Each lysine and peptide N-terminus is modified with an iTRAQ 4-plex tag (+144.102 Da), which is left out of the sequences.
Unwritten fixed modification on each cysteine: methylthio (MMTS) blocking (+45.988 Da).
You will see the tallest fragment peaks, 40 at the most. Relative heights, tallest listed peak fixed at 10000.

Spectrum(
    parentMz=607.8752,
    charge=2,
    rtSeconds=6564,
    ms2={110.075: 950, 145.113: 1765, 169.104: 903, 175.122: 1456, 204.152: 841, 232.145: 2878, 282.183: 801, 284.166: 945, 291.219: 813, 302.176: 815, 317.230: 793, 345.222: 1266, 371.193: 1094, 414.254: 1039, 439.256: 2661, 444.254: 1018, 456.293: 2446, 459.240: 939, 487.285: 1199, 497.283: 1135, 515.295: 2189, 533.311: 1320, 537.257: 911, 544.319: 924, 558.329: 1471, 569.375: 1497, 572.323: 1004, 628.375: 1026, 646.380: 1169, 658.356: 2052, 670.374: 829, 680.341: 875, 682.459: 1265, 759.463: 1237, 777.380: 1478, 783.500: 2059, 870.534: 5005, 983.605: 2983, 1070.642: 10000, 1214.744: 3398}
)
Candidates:
- SISTIIPALR | 0.99
Modified residues: only the fixed ones; Error: -13.0 ppm; Bond coverage: 7 of 9; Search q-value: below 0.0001
Annotation:
175.122: y_1
232.145: b_1
317.230: a_2
345.222: b_2
414.254: b_3-H2O
456.293: y_4
515.295: b_4-H2O
533.311: b_4
569.375: y_5
628.375: b_5-H2O
646.380: b_5
682.459: y_6
759.463: b_6
783.500: y_7
870.534: y_8

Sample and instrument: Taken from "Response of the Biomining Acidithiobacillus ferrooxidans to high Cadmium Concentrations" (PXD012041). organism=Acidithiobacillus ferrooxidans ATCC 53993. Recorded for this sample: strain: ATCC 53993; material: cells; itraq mix: control (114), adapted to 100 mM CdSO4 (115), 60 min shock in 75 mM CdSO4 (116). The protease here was trypsin. The measurements were made on TripleTOF 5600.